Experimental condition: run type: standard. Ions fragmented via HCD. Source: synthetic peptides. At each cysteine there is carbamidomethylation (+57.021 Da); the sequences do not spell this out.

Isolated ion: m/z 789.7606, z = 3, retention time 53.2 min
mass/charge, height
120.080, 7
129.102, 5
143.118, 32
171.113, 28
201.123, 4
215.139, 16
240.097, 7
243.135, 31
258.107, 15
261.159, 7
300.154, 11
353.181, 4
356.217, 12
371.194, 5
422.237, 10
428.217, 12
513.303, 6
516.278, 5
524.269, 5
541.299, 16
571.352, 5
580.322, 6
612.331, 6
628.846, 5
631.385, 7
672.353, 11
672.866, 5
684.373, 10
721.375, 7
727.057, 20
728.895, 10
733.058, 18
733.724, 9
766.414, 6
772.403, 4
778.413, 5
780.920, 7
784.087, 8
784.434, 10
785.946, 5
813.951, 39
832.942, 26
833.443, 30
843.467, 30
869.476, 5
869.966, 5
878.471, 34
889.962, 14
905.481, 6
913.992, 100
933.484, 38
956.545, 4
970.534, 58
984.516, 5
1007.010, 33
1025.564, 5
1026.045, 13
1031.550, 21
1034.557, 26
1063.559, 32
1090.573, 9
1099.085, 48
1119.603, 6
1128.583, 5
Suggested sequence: AVEQLAEGLLSHYLPDLQRSK
Estimated probability: 99%
PTMs: none
Monoisotopic mass: 2366.2594 Da
Residues the ladder does not order: A1-V2, G8-L9, P15-D16, L17-K21
Peak annotations:
ion	m/z
y1-H2O	129.102
a2	143.118
b2	171.113
internal LS	201.123
internal EQ-H2O	240.097
internal EQ	258.107
b3	300.154
internal EQL-H2O	353.181
internal EQL	371.194
y7++	422.237
b4	428.217
a5	513.303
b5-NH3	524.269
b5	541.299
b6	612.331
y10++	628.846
y5	631.385
y11++	672.353
y12++	728.895
y19+++	733.058
precursor-NH3+++	784.087
y14++	813.951
y7	843.467
y15-H2O++	869.476
y15-NH3++	869.966
y15++	878.471
y16-NH3++	905.481
y16++	913.992
y8	956.545
y17++	970.534
y18-H2O++	1025.564
y18-NH3++	1026.045
y18++	1034.557
y19-NH3++	1090.573
y19++	1099.085
y9	1119.603